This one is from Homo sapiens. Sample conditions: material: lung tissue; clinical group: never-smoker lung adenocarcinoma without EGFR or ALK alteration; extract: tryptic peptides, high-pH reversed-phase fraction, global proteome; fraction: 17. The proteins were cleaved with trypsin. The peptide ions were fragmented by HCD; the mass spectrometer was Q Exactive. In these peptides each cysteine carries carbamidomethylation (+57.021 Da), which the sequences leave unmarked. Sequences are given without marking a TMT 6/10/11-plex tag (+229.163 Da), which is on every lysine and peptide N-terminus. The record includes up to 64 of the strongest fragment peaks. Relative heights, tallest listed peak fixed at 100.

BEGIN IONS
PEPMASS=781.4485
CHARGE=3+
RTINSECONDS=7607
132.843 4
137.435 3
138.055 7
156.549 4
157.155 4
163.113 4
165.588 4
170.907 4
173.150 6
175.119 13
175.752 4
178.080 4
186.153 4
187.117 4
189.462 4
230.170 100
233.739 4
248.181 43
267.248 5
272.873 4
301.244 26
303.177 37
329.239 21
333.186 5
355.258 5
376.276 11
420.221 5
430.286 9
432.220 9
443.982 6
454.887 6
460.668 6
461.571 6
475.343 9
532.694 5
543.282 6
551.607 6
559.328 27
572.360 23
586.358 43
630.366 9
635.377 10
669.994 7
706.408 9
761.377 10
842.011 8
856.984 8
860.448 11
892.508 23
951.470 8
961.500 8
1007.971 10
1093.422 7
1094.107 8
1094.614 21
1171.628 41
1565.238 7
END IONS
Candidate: VTEAPSKPITVTVEEQR
Chance of being right: 99%
Other possibilities: n/a
Formula: C97[13C]8H178N24[15N]2O33
Calculated mass: 2341.3259 Da
Mass error: -0.9 ppm
Explained intensity: 57%
Backbone bonds with an ion: 12 of 16
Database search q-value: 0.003
Protein: Basement membrane-specific heparan sulfate proteoglycan core protein (HSPG2, P98160)
Position in protein: 1763-1779
Observed mass: 2341.324 Da
Cleavage: one end was not made by the enzyme
Interpreted peaks: 175.12 = y1, 230.17 = cleaved tag, 301.24 = a1, 303.18 = y2, 329.24 = b1, 430.29 = b2, 432.22 = y3, 559.33 = b3, 586.36 = b7++, 630.37 = b4, 761.38 = y6, 842.01 = b12++, 856.98 = y13++, 860.45 = y7, 892.51 = y14++, 961.50 = y8, 1171.63 = y10